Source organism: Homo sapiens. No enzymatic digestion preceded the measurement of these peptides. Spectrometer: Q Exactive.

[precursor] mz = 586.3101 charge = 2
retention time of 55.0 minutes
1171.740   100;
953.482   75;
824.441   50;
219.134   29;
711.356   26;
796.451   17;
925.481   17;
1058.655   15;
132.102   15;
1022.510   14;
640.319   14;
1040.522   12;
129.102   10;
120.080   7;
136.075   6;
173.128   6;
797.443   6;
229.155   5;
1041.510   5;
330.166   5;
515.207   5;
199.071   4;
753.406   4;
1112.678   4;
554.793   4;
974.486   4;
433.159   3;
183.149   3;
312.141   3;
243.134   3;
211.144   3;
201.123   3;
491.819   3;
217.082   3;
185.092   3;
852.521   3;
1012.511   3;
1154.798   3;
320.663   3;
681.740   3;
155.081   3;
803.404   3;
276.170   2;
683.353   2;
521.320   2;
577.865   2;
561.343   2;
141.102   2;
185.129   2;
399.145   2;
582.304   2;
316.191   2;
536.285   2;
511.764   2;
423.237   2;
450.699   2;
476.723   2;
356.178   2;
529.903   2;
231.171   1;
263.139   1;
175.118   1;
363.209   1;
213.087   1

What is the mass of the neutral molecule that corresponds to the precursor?
Neutral mass: 1170.606 Da; formula: (m/z − 1.00728) × 2.

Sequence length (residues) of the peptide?
Length: 10 residues.

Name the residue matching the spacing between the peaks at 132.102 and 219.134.
Observed 87.032, residue mass 87.032, matched to serine (S).

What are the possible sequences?
- APRWEALESL 99%

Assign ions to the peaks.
[(132.102, "y1"), (141.102, "a2"), (185.129, "int(AL)"), (199.071, "int(ES-H2O)"), (201.123, "y2-H2O"), (217.082, "int(ES)"), (219.134, "y2"), (243.134, "int(LE)"), (320.663, "b5^2"), (330.166, "y3-H2O"), (356.178, "b6^2"), (640.319, "b5"), (711.356, "b6"), (753.406, "int(PRWEAL)"), (824.441, "b7"), (925.481, "a8"), (953.482, "b8"), (1022.510, "b9-H2O"), (1040.522, "b9")]

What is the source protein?
Protein FAM98C (FAM98C, Q17RN3), residues 208 to 217.

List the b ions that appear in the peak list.
b5, b6, b7, b8 and b9.

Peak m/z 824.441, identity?
m/z 824.441 corresponds to b7, i.e. the first 7 residues (APRWEAL), charge 1+.